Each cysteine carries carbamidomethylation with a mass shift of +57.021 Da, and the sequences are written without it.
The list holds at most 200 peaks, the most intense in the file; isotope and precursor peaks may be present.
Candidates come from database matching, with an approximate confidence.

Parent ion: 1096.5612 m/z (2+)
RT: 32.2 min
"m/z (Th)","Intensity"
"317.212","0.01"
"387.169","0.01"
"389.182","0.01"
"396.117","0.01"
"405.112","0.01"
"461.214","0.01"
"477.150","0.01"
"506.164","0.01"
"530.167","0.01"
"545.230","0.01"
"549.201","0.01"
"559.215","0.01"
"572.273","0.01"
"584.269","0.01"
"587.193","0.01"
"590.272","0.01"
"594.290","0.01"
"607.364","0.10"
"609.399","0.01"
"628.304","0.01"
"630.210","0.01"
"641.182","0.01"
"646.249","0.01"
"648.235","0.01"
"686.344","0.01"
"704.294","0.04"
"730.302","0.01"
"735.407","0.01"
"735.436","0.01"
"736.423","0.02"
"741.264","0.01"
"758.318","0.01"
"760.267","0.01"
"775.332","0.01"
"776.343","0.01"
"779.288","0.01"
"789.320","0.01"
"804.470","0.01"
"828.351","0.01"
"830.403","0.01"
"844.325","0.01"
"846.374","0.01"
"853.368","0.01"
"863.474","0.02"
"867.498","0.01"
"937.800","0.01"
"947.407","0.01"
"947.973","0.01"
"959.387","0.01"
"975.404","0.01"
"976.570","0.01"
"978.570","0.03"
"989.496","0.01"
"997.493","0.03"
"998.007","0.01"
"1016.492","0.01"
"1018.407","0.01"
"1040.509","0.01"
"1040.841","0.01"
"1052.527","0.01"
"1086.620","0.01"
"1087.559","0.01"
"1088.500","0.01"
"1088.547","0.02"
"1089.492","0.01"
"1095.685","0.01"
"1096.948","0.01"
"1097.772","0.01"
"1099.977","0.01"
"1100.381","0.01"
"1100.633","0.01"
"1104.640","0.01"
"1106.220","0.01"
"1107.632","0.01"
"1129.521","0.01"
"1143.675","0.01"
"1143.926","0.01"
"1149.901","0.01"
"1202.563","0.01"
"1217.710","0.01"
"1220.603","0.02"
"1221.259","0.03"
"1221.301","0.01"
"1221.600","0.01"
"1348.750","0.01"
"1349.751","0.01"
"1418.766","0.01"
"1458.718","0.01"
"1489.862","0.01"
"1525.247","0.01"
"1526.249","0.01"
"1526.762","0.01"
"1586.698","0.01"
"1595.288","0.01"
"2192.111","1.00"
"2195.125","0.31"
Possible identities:
1) VVTCEDAAELQLQQPHVVR - probable, 90%
Mods: only the fixed ones; Mass error: +1.0 ppm; Share of listed intensity explained: 58%; Bonds covered: 10 of 18; Protein's organism: Caulobacter vibrioides; Measured neutral mass: 2191.108 Da; Residues the ladder does not order: T3-D6, P15-R19
Fragment assignments:
- y5, 607.364
- b6, 704.294
- y6, 735.436
- b7, 775.332
- b8-H2O, 828.351
- b8, 846.374
- y7, 863.474
- b9, 975.404
- y8, 976.570
- y17^2+, 997.493
- precursor-H2O^2+, 1087.559
- b10, 1088.500
- y9, 1104.640
- y10, 1217.710
- precursor, 2192.111

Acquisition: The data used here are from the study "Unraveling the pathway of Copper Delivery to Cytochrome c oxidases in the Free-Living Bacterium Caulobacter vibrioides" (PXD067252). The sample was taken from Caulobacter vibrioides NA1000. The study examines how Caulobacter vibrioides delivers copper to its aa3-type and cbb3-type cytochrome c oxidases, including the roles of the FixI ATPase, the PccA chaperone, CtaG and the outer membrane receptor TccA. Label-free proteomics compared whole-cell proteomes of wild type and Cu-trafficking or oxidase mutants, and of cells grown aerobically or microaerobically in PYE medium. Sample details: strain: NA1000; material: whole cells. Digestion was done with trypsin. Spectrometer: timsTOF Pro.